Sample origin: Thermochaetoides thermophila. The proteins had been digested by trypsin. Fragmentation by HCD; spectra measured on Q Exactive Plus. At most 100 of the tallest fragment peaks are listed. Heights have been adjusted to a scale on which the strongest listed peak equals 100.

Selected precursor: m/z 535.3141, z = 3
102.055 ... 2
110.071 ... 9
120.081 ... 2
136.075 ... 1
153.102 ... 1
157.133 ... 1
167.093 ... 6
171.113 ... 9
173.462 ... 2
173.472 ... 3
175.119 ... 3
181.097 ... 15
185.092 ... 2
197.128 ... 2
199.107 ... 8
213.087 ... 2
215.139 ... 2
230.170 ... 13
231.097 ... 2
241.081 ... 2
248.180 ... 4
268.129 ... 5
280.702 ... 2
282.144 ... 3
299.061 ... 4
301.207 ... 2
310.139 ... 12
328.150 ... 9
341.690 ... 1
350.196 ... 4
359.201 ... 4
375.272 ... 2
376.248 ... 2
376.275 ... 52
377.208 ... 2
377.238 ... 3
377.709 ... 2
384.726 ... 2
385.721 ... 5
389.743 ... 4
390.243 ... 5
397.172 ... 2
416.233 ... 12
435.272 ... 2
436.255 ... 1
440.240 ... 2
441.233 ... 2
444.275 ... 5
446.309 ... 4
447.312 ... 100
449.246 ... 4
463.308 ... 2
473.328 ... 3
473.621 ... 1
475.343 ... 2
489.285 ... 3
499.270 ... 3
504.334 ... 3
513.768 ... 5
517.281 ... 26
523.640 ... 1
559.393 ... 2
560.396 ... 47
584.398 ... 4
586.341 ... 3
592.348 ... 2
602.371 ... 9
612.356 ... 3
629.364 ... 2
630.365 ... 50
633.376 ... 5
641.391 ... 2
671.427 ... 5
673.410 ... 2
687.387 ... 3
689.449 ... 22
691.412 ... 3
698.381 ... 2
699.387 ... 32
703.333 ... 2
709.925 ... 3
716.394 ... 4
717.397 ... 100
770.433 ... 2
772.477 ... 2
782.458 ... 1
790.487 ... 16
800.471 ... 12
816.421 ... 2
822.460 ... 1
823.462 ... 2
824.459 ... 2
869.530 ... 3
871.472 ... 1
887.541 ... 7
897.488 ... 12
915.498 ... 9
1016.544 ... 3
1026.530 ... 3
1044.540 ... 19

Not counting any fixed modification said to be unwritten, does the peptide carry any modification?
Modified: yes (a TMT 6/10/11-plex tag on the N-terminus and a TMT 6/10/11-plex tag on K11).

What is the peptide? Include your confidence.
(tmt)-ADTLSPTELAK(tmt) - 99%

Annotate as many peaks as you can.
imm E (102.055), PT-CO internal (171.113), PT-H2O internal (181.097), SP internal (185.092), TL-H2O internal (197.128), PT internal (199.107), TE-H2O internal (213.087), TL internal (215.139), whole tag (230.170), TE internal (231.097), y3^2 (280.702), b1 (301.207), PTE-H2O internal (310.139), PTE internal (328.150), y1 (376.275), b2 (416.233), y6-H2O^2 (435.272), PTEL internal (441.233), y6^2 (444.275), y2 (447.312), a3 (489.285), b3-H2O (499.270), b3 (517.281), y3 (560.396), y9-NH3^2 (586.341), a4 (602.371), b4-H2O (612.356), b4 (630.365), y4-H2O (671.427), b5-H2O (699.387), b5 (717.397), y5-H2O (772.477), y5 (790.487), y6-H2O (869.530), y6 (887.541), b7-H2O (897.488), b7 (915.498), a8 (1016.544), b8-H2O (1026.530), b8 (1044.540)

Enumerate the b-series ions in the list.
b1, b2, b3, b4, b5, b7 and b8.

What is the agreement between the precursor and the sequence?
The calculated value is m/z 535.3151, and the resulting error is -1.8 ppm.